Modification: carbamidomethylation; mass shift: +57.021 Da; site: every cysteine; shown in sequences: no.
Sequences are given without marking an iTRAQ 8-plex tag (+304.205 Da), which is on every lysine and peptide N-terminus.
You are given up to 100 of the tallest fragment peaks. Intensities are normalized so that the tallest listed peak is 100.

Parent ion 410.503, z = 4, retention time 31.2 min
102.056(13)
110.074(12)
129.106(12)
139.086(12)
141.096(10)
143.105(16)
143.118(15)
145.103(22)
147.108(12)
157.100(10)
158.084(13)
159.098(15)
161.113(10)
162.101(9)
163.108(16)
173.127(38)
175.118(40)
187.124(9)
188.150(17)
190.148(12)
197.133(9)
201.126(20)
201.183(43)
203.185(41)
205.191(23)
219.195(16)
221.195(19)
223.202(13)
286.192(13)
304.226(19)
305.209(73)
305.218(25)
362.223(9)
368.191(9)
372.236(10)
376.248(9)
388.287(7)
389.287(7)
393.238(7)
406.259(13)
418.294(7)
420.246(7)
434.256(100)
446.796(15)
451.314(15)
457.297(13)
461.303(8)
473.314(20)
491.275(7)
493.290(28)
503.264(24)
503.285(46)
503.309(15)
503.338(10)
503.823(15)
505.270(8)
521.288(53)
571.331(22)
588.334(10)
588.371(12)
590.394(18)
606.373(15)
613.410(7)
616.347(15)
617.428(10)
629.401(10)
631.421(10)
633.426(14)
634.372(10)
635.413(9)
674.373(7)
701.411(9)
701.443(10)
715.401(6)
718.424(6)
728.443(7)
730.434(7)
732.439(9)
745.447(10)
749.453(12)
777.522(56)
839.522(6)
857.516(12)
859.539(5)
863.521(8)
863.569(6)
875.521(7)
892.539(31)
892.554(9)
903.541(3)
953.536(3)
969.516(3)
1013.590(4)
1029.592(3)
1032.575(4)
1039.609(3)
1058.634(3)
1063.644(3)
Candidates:
- ESLIDGIKR [possible]
- ESILDGLKR [unlikely]
These differ only by I and L, which have the same mass.
Neutral mass: 1637.983 Da
Annotation (top candidate):
ion	m/z
imm(E)	102.056
y1	175.118
a1	406.259
b1	434.256
a2	493.290
b2	521.288
y2-NH3	590.394
a3	606.373
b3	634.372
y4	777.522
y5-NH3	875.521
y5	892.554

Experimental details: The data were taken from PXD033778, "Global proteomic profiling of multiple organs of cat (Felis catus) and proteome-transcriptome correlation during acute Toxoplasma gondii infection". The sample material stems from Felis catus. Sample conditions: time: 7 days post-infection. Proteins were cut into peptides with trypsin. The instrument was TripleTOF 5600.